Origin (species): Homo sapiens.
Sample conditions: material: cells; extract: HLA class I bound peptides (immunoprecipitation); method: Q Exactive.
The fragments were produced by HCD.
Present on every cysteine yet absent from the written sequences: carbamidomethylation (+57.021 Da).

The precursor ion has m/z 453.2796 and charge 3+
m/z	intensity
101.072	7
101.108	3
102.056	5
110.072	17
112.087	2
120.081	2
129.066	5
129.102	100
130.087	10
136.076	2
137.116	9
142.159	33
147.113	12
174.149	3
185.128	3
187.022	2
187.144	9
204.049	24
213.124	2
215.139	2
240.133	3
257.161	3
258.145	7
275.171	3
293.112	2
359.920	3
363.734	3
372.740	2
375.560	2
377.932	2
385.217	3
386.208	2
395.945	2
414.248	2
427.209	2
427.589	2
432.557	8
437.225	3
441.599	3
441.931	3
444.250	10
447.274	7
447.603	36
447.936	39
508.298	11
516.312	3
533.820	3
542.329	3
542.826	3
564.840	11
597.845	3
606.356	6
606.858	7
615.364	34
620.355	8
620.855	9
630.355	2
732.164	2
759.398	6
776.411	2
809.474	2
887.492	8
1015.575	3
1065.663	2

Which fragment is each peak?
  101.07 Q immonium
  101.11 a1
  102.06 E immonium
  129.10 y1-H2O
  130.09 y1-NH3
  147.11 y1
  213.12 b2-NH3
  257.16 y2-H2O
  258.15 y2-NH3
  275.17 y2
  385.22 y3-H2O
  444.25 y7(2+)
  447.27 prec-H2O(3+)
  447.60 prec-NH3(3+)
  447.94 prec-NH3(3+) 13C
  508.30 y8(2+)
  516.31 y4
  533.82 b9-NH3(2+)
  542.33 b9(2+)
  542.83 b9(2+) 13C
  564.84 y9(2+)
  597.85 b10-NH3(2+)
  606.36 b10(2+)
  606.86 b10(2+) 13C
  615.36 y10(2+)
  630.36 y5
  759.40 y6
  887.49 y7

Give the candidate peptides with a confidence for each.
KTIKKENIQQK
Probability: 0.99

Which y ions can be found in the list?
y1, y2, y4, y5, y6, y7, y8, y9 and y10.

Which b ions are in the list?
b9 and b10.

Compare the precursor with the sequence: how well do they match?
With a calculated m/z of 453.2769, the error comes to +5.9 ppm.

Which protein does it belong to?
Golgin subfamily B member 1 (GOLGB1, Q14789), residues 2446 to 2456.